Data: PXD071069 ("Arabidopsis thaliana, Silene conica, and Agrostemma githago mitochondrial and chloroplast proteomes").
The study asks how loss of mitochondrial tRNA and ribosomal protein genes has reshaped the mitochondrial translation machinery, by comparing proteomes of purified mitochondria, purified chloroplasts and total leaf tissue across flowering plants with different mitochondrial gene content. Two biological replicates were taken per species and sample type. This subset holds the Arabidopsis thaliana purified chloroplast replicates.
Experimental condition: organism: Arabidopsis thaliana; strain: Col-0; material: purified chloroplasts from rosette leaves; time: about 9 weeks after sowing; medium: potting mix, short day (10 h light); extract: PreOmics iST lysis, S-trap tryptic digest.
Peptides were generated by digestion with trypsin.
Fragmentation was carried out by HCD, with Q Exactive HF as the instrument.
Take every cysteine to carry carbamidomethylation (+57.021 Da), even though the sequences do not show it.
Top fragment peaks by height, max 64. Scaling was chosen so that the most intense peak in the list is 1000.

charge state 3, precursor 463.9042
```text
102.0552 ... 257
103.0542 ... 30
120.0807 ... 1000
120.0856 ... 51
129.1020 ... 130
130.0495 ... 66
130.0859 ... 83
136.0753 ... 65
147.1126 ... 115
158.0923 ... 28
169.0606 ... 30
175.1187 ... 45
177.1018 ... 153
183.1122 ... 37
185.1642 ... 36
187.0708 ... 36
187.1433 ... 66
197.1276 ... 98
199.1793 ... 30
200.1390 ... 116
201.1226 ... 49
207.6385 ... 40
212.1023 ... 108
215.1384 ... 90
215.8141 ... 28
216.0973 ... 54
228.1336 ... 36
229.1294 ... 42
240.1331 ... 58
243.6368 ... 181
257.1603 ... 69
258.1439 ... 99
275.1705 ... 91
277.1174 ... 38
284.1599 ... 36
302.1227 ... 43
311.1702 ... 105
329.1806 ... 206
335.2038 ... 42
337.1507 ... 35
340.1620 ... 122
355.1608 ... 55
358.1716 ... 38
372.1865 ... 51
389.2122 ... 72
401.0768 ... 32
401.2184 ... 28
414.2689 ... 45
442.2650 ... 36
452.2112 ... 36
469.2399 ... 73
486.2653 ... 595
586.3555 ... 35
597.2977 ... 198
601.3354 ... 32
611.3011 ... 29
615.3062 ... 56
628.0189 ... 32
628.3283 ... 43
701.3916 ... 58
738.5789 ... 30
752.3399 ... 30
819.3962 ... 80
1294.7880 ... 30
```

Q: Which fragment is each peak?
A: 147.1126 -> y1 +K, 275.1705 -> y2 +Q, 389.2122 -> y3 +N, 486.2653 -> y4 +P, 243.6368 -> y4++, 615.3062 -> y5 +E, 819.3962 -> y7 +GF, 215.1384 -> b2 +LT, 329.1806 -> b3 +N, 442.2650 -> b4 +I, 628.3283 -> b6 +EG, 129.1020 -> y1-H2O, 130.0859 -> y1-NH3, 257.1603 -> y2-H2O, 258.1439 -> y2-NH3, 372.1865 -> y3-NH3, 469.2399 -> y4-NH3, 597.2977 -> y5-H2O, 197.1276 -> b2-H2O, 311.1702 -> b3-H2O, 611.3011 -> b6-NH3, 187.1433 -> a2, 414.2689 -> a4, 169.0606 -> internal EG-H2O, 187.0708 -> internal EG, 200.1390 -> internal NI-CO, 212.1023 -> internal PN, 216.0973 -> internal TN, 228.1336 -> internal NI, 277.1174 -> internal FE, 340.1620 -> internal PNQ, 102.0552 -> E immonium, 120.0807 -> F immonium

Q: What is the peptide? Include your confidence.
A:
1) LTNIEGFEPNQK (99%)